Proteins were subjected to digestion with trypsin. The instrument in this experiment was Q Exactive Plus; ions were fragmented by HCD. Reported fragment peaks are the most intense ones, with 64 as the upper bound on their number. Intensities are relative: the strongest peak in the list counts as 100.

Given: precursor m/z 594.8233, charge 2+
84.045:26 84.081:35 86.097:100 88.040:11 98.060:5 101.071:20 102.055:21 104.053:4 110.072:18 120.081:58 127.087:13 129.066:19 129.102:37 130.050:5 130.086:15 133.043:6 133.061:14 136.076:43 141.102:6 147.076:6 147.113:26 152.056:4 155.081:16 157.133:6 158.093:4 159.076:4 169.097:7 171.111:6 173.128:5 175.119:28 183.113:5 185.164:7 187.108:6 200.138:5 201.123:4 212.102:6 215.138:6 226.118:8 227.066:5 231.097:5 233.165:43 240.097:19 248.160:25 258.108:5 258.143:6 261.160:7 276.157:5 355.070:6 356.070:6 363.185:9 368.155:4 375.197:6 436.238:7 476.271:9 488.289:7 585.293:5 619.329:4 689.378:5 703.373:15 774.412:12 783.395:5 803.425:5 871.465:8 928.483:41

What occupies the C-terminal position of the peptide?
Residue: arginine (R).

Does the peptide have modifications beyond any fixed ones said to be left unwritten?
None to report.

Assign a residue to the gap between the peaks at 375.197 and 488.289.
Delta = 113.092; match: leucine or isoleucine (L/I) (residue mass 113.084).

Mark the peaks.
175.119 is y1 +R, 375.197 is y3 +AE, 488.289 is y4 +L, 703.373 is y6 +SQ, 774.412 is y7 +A, 871.465 is y8 +P, 436.238 is y8(2+), 928.483 is y9 +G, 261.160 is b2 +FI, 158.093 is y1-17, 233.165 is a2, 226.118 is int GPA, 84.045 is immonium E-18, 86.097 is immonium L/I, 101.071 is immonium Q, 102.055 is immonium E, 120.081 is immonium F

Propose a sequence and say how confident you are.
FIGPASQLAER (prob. 99%)

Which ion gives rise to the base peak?
For m/z 86.097, the assignment is immonium L/I: the immonium ion of leucine or isoleucine.

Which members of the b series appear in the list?
b2.